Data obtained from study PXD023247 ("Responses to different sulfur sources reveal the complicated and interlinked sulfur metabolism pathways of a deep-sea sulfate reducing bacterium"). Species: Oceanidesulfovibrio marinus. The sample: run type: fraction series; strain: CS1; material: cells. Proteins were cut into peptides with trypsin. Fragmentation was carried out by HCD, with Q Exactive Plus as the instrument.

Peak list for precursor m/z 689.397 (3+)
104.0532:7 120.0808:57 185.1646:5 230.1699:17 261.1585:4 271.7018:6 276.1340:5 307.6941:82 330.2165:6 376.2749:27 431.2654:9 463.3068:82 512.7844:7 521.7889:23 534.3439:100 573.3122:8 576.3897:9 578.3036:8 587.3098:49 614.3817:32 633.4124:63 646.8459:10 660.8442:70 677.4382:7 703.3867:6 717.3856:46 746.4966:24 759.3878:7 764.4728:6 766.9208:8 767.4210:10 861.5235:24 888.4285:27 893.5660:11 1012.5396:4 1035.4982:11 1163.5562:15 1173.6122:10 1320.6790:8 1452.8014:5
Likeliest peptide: (tmt)-RLDPETTMFLVASK(tmt) (secure, 99%)
Modifications: a TMT 6/10/11-plex tag on the N-terminus and a TMT 6/10/11-plex tag on K14; Calculated monoisotopic mass: 2065.1647 Da; Explained intensity: 83%; Bonds covered: 8 of 13; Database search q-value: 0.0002; Measured neutral mass: 2065.169 Da
Peaks accounted for: immonium M at 104.0532, immonium F at 120.0808, cleaved tag at 230.1699, internal FL at 261.1585, b3++ at 307.6941, y1 at 376.2749, internal FLVA at 431.2654, y2 at 463.3068, b7-H2O++ at 512.7844, b7++ at 521.7889, y3 at 534.3439, b8-H2O++ at 578.3036, b8++ at 587.3098, b3 at 614.3817, y4 at 633.4124, b9++ at 660.8442, b10++ at 717.3856, y5 at 746.4966, b11++ at 766.9208, b11++ 13C at 767.4210, y6 at 893.5660, b8 at 1173.6122, b9 at 1320.6790, y11 at 1452.8014